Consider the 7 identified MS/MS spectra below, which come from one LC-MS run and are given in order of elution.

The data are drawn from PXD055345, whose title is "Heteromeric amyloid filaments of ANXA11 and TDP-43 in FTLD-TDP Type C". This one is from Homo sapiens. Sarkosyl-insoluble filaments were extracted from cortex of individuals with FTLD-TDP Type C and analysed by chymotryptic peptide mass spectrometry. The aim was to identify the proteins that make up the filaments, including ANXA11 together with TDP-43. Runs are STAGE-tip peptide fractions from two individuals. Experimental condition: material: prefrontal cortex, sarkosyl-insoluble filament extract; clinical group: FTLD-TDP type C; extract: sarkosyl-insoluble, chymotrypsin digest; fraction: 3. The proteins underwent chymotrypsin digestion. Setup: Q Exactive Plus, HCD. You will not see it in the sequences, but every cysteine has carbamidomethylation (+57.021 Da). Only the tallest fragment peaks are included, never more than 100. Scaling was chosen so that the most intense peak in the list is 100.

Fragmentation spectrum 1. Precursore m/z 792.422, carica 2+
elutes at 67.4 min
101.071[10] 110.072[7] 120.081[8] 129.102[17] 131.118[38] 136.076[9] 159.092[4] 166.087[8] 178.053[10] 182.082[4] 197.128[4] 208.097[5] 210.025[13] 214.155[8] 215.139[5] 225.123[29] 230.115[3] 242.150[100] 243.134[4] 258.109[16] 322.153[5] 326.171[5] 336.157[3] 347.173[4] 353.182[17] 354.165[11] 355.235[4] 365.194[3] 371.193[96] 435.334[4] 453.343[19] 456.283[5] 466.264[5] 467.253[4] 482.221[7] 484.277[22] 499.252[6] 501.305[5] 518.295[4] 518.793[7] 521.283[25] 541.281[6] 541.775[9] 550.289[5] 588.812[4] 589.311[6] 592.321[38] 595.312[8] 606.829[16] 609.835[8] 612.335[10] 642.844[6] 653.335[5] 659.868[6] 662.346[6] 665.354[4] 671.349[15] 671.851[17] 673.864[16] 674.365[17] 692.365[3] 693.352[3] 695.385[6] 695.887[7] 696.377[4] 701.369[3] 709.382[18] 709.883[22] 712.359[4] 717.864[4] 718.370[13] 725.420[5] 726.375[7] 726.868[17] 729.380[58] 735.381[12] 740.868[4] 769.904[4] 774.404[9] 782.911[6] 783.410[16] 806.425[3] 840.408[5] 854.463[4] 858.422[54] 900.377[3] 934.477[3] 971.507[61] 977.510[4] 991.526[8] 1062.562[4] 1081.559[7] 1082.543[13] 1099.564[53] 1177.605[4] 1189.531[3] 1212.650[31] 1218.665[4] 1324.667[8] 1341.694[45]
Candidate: LQELQLEHARQAF isolated at M+1
ID confidence: confident
Competing matches: n/a
Formula: C70H111N21O21; Neutral mass: 1582.829 Da (M+1 peak)
Peak annotations: [(166.087, "y(1)"), (521.283, "y(4)"), (592.321, "y(5)"), (729.380, "y(6)"), (365.194, "y(6)++"), (858.422, "y(7)"), (971.507, "y(8)"), (1099.564, "y(9)"), (550.289, "y(9)++"), (1212.650, "y(10)"), (606.829, "y(10)++"), (1341.694, "y(11)"), (671.349, "y(11)++"), (735.381, "y(12)++"), (242.150, "b(2)"), (371.193, "b(3)"), (484.277, "b(4)"), (612.335, "b(5)"), (725.420, "b(6)"), (854.463, "b(7)"), (991.526, "b(8)"), (1062.562, "b(9)"), (1218.665, "b(10)"), (609.835, "b(10)++"), (673.864, "b(11)++"), (709.382, "b(12)++"), (347.173, "y(3)-H2O"), (712.359, "y(6)-NH3"), (840.408, "y(7)-H2O"), (1081.559, "y(9)-H2O"), (1082.543, "y(9)-NH3"), (541.281, "y(9)-H2O++"), (541.775, "y(9)-NH3++"), (1324.667, "y(11)-NH3"), (662.346, "y(11)-H2O++"), (726.375, "y(12)-H2O++"), (726.868, "y(12)-NH3++"), (225.123, "b(2)-NH3"), (353.182, "b(3)-H2O"), (354.165, "b(3)-NH3"), (466.264, "b(4)-H2O"), (467.253, "b(4)-NH3"), (595.312, "b(5)-NH3"), (665.354, "b(11)-NH3++"), (214.155, "a(2)"), (456.283, "a(4)"), (782.911, "precursor-H2O++"), (783.410, "precursor-NH3++"), (215.139, "internal EL-CO"), (230.115, "internal QE-CO"), (243.134, "internal EL"), (258.109, "internal QE"), (355.235, "internal LQL"), (499.252, "internal QELQ"), (101.071, "imm. Q"), (110.072, "imm. H"), (120.081, "imm. F"), (671.851, "y(11)++ M+1"), (674.365, "b(11)++ M+1"), (709.883, "b(12)++ M+1")]

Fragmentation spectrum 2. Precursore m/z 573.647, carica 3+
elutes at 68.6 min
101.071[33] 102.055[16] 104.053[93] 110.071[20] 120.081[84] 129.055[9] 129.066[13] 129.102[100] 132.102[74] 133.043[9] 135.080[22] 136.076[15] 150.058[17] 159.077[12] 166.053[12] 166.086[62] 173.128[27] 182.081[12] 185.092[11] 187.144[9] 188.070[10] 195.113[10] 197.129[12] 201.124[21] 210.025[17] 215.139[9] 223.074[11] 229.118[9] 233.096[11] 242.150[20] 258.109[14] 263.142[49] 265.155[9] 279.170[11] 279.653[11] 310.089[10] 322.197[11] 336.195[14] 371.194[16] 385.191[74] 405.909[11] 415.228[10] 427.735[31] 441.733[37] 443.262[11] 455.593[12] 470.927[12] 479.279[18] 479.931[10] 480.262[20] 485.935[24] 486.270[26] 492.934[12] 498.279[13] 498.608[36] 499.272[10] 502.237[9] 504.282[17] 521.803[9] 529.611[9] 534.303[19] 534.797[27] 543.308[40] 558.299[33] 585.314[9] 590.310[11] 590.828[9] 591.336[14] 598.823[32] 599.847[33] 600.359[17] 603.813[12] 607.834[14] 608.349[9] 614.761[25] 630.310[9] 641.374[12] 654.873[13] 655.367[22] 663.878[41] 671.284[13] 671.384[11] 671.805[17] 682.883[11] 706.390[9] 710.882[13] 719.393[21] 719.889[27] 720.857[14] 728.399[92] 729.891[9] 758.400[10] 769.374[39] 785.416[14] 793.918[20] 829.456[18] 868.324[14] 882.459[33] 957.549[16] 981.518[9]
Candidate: RGTKDLSAKQLQEML isolated at M+1
ID confidence: confident
Competing matches: n/a
Formula: C72H128N22O24S; Neutral mass: 1717.919 Da (M+1 peak)
Peak annotations: [(132.102, "y(1)"), (263.142, "y(2)"), (558.299, "b(5)"), (279.653, "b(5)++"), (671.384, "b(6)"), (336.195, "b(6)++"), (829.456, "b(8)"), (415.228, "b(8)++"), (957.549, "b(9)"), (479.279, "b(9)++"), (543.308, "b(10)++"), (599.847, "b(11)++"), (663.878, "b(12)++"), (728.399, "b(13)++"), (793.918, "b(14)++"), (502.237, "y(4)-H2O"), (371.194, "b(7)-NH3++"), (534.303, "b(10)-H2O++"), (534.797, "b(10)-NH3++"), (591.336, "b(11)-NH3++"), (654.873, "b(12)-H2O++"), (655.367, "b(12)-NH3++"), (719.393, "b(13)-H2O++"), (719.889, "b(13)-NH3++"), (101.071, "imm. Q"), (102.055, "imm. E"), (104.053, "imm. M")]

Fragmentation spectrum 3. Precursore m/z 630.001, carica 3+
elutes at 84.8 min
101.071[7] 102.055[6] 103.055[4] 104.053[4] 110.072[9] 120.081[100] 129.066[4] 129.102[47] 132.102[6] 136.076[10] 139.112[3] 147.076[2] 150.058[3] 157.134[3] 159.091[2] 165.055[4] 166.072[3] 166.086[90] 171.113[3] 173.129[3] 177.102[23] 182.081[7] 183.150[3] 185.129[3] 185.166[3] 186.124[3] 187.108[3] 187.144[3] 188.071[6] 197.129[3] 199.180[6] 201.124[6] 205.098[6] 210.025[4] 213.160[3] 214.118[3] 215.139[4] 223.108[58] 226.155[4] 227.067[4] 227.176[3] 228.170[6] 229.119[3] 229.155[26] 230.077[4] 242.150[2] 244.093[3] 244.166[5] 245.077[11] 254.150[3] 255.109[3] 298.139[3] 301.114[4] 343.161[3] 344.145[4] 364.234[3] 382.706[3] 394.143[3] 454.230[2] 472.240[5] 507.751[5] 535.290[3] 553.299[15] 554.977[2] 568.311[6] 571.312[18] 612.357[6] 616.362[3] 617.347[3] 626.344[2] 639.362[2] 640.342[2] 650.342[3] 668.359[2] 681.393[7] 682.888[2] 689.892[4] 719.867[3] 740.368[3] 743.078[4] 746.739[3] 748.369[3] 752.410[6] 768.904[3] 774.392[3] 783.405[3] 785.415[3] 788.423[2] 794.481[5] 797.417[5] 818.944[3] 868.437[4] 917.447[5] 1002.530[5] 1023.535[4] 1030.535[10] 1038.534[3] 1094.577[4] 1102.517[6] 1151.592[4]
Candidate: EDVKVPKENVLIGDGAGF isolated at M+1
ID confidence: confident
Competing matches: n/a
Formula: C84H135N21O28; Neutral mass: 1886.981 Da (M+1 peak)
Peak annotations: [(166.086, "y(1)"), (223.108, "y(2)"), (245.077, "b(2)"), (344.145, "b(3)"), (472.240, "b(4)"), (571.312, "b(5)"), (668.359, "b(6)"), (626.344, "b(11)++"), (682.888, "b(12)++"), (768.904, "b(14)++"), (797.417, "b(15)++"), (205.098, "y(2)-H2O"), (227.067, "b(2)-H2O"), (454.230, "b(4)-H2O"), (553.299, "b(5)-H2O"), (650.342, "b(6)-H2O"), (617.347, "b(11)-H2O++"), (788.423, "b(15)-H2O++"), (102.055, "a(1)"), (101.071, "internal GA-CO"), (129.066, "internal GA"), (171.113, "internal IG"), (185.166, "internal VL-CO"), (186.124, "internal NV-CO"), (197.129, "internal VP"), (199.180, "internal LI-CO"), (213.160, "internal VL"), (214.118, "internal NV"), (226.155, "internal PK"), (227.176, "internal LI"), (228.170, "internal VK"), (230.077, "internal GDG"), (244.093, "internal EN"), (301.114, "internal GDGA"), (343.161, "internal ENV"), (568.311, "internal PKENV"), (681.393, "internal PKENVL"), (120.081, "imm. F")]

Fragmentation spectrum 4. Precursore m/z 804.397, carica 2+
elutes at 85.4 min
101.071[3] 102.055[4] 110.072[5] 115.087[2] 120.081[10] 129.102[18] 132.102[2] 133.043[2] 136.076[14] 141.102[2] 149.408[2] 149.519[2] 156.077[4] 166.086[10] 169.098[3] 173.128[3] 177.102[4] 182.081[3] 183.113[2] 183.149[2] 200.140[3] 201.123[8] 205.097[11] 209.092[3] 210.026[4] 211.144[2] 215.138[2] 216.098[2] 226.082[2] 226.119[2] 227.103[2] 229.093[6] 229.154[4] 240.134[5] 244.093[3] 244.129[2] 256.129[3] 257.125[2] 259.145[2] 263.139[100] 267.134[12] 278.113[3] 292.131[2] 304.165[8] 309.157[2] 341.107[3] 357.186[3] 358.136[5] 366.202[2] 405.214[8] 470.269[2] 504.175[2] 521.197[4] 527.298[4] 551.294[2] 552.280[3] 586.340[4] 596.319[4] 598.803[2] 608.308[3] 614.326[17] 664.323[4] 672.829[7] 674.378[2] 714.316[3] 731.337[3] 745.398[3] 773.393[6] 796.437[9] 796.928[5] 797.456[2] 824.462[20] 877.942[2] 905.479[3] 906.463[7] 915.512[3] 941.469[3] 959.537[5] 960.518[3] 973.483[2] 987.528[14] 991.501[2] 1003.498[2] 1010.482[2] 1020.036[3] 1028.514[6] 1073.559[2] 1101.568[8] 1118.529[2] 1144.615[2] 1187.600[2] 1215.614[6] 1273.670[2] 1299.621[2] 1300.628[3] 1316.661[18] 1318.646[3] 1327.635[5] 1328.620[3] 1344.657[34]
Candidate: RAELGSPLYNNEPF isolated at M+1
ID confidence: confident
Competing matches: n/a
Formula: C72H107N19O23; Neutral mass: 1606.779 Da (M+1 peak)
Peak annotations: [(166.086, "y(1)"), (263.139, "y(2)"), (357.186, "b(3)"), (470.269, "b(4)"), (527.298, "b(5)"), (614.326, "b(6)"), (824.462, "b(8)"), (987.528, "b(9)"), (1101.568, "b(10)"), (551.294, "b(10)++"), (1215.614, "b(11)"), (608.308, "b(11)++"), (1344.657, "b(12)"), (672.829, "b(12)++"), (596.319, "b(6)-H2O"), (1327.635, "b(12)-NH3"), (664.323, "b(12)-NH3++"), (959.537, "a(9)"), (1316.661, "a(12)"), (183.149, "internal PL-CO"), (209.092, "internal EP-H2O"), (211.144, "internal PL"), (216.098, "internal NE-CO"), (226.082, "internal NE-H2O"), (227.103, "internal EP"), (229.093, "internal NN"), (244.093, "internal NE"), (278.113, "internal YN"), (358.136, "internal NNE"), (521.197, "internal YNNE"), (731.337, "internal PLYNNE"), (102.055, "imm. E"), (120.081, "imm. F"), (136.076, "imm. Y")]

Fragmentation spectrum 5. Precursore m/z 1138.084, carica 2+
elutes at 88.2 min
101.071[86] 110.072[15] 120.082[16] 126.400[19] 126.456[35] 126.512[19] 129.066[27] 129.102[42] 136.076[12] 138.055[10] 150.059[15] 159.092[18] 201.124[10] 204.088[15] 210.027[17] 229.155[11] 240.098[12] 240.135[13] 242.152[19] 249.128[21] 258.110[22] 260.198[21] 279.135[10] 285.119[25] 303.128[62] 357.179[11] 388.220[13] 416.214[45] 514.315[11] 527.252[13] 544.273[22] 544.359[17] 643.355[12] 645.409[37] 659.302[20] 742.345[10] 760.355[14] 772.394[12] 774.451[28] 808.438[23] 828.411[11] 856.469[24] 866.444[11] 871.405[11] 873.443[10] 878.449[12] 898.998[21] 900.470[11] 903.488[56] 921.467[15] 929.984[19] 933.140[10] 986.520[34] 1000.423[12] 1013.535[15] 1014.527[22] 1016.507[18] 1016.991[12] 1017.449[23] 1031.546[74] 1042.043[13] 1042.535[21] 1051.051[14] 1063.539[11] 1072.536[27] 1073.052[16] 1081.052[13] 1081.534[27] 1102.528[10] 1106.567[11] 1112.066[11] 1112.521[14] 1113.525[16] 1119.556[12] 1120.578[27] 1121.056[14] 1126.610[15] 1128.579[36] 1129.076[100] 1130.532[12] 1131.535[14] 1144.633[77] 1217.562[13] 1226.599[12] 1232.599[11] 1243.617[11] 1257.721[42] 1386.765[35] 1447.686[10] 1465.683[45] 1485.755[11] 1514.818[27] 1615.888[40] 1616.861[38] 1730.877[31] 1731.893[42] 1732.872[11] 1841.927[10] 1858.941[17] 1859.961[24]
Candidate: SSQLQDTQELLQEETRQKL isolated at M+1
ID confidence: confident
Competing matches: n/a
Formula: C94H160N28O37; Neutral mass: 2274.153 Da (M+1 peak)
Peak annotations: [(260.198, "y(2)"), (544.359, "y(4)"), (645.409, "y(5)"), (774.451, "y(6)"), (903.488, "y(7)"), (1031.546, "y(8)"), (1144.633, "y(9)"), (1257.721, "y(10)"), (1386.765, "y(11)"), (1514.818, "y(12)"), (1615.888, "y(13)"), (808.438, "y(13)++"), (1730.877, "y(14)"), (1858.941, "y(15)"), (929.984, "y(15)++"), (986.520, "y(16)++"), (303.128, "b(3)"), (416.214, "b(4)"), (544.273, "b(5)"), (659.302, "b(6)"), (760.355, "b(7)"), (1017.449, "b(9)"), (1130.532, "b(10)"), (1243.617, "b(11)"), (1013.535, "y(8)-H2O"), (1014.527, "y(8)-NH3"), (1126.610, "y(9)-H2O"), (1841.927, "y(15)-NH3"), (921.467, "y(15)-NH3++"), (1042.043, "y(17)-NH3++"), (285.119, "b(3)-H2O"), (527.252, "b(5)-NH3"), (742.345, "b(7)-H2O"), (1000.423, "b(9)-NH3"), (1112.521, "b(10)-H2O"), (1113.525, "b(10)-NH3"), (1226.599, "b(11)-NH3"), (1063.539, "b(18)-NH3++"), (388.220, "a(4)"), (1128.579, "precursor-H2O++"), (1129.076, "precursor-NH3++"), (240.098, "internal QE-H2O"), (242.152, "internal QL"), (258.110, "internal QE"), (357.179, "internal LQD"), (101.071, "imm. Q"), (1131.535, "b(10) M+1"), (1731.893, "y(14) M+1")]

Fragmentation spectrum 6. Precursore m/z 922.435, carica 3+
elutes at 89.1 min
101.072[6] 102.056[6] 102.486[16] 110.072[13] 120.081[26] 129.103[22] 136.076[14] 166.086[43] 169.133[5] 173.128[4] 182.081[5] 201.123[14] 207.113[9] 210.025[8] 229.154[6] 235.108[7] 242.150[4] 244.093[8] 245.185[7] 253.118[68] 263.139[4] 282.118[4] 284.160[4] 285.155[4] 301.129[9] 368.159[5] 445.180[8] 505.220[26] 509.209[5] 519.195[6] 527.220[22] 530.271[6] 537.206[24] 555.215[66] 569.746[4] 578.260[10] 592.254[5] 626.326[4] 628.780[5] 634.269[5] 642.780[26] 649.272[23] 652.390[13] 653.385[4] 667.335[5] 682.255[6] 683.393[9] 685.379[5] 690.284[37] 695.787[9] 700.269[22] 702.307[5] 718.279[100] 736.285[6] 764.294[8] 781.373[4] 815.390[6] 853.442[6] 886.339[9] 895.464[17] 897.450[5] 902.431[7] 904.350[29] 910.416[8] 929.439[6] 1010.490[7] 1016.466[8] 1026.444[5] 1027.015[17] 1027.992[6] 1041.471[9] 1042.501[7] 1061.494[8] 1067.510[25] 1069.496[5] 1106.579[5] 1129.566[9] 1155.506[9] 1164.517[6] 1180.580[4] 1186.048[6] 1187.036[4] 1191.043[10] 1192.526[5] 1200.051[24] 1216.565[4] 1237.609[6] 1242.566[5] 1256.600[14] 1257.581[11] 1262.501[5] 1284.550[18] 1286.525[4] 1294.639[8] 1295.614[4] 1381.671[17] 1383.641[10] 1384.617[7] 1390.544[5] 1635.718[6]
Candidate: TSLEVHNEMNEVSGGIGDTRNSAISF isolated at M+1
ID confidence: confident
Competing matches: n/a
Formula: C114H182N34O44S; Neutral mass: 2764.283 Da (M+1 peak)
Peak annotations: [(166.086, "y(1)"), (253.118, "y(2)"), (895.464, "y(8)"), (1010.490, "y(9)"), (1067.510, "y(10)"), (1180.580, "y(11)"), (1237.609, "y(12)"), (1294.639, "y(13)"), (1381.671, "y(14)"), (667.335, "b(6)"), (781.373, "b(7)"), (910.416, "b(8)"), (1041.471, "b(9)"), (1155.506, "b(10)"), (578.260, "b(10)++"), (1284.550, "b(11)"), (642.780, "b(11)++"), (1383.641, "b(12)"), (1164.517, "b(22)++"), (1200.051, "b(23)++"), (1256.600, "b(24)++"), (235.108, "y(2)-H2O"), (284.160, "b(3)-H2O"), (569.746, "b(10)-NH3++"), (634.269, "b(11)-NH3++"), (1191.043, "b(23)-H2O++"), (285.155, "internal GGIG"), (102.056, "imm. E"), (110.072, "imm. H"), (120.081, "imm. F")]

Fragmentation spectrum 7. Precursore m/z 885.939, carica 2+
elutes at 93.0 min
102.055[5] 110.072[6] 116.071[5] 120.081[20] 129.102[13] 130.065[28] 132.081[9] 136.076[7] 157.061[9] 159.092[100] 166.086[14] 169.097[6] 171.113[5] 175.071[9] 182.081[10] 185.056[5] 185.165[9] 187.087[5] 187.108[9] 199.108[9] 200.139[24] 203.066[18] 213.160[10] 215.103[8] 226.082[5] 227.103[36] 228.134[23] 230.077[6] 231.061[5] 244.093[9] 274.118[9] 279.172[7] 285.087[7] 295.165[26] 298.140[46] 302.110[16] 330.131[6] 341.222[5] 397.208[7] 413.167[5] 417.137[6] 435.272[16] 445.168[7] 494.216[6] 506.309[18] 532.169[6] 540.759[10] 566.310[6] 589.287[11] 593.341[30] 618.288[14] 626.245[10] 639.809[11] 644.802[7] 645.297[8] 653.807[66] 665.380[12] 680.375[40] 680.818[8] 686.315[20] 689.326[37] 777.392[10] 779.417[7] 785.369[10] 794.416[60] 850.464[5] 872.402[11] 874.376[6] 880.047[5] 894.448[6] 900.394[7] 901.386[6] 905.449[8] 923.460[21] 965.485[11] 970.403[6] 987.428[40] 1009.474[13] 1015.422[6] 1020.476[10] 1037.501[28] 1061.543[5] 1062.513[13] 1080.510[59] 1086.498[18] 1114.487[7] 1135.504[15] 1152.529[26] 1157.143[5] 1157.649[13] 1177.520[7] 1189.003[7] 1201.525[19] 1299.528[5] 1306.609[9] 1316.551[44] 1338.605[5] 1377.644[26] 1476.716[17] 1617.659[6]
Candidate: APIFHVNADDPEAVIY
ID confidence: confident
Competing matches: n/a
Formula: C82H119N19O25; Neutral mass: 1769.863 Da; Specificity: one end was not made by the enzyme
Peak annotations: [(182.081, "y(1)"), (295.165, "y(2)"), (169.097, "b(2)"), (566.310, "b(5)"), (665.380, "b(6)"), (779.417, "b(7)"), (850.464, "b(8)"), (965.485, "b(9)"), (1080.510, "b(10)"), (540.759, "b(10)++"), (589.287, "b(11)++"), (1306.609, "b(12)"), (653.807, "b(12)++"), (1377.644, "b(13)"), (689.326, "b(13)++"), (1476.716, "b(14)"), (644.802, "b(12)-H2O++"), (645.297, "b(12)-NH3++"), (680.818, "b(13)-NH3++"), (298.140, "internal PEA"), (397.208, "internal PEAV"), (413.167, "internal DPEA"), (102.055, "imm. E"), (110.072, "imm. H"), (120.081, "imm. F"), (136.076, "imm. Y")]